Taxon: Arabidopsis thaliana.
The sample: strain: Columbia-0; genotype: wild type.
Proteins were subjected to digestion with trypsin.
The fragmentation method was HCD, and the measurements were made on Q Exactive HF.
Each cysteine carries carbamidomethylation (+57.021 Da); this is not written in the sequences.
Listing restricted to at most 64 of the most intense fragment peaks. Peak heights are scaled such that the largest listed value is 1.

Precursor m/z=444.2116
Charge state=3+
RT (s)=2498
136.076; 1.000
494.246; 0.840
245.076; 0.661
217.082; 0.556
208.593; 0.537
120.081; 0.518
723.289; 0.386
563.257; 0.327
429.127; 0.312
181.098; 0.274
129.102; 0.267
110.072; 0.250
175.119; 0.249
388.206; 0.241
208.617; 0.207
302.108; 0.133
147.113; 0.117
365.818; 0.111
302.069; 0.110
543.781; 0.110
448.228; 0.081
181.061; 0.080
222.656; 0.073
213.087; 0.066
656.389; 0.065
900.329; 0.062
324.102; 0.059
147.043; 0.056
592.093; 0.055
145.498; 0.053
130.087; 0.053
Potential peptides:
1. DEVPDESDLRR - 0.99
Modified residues: none | Formula: C53H87N17O23 | Mass error: -2.3 ppm | Matched intensity: 35% | Bonds covered: 5 of 10 | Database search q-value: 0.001 | Observed mass: 1329.613 Da
Explained peaks:
175.12,y1+
222.66,y3++
388.21,y6++
494.25,y8++
543.78,y9++
245.08,b2+
217.08,a2+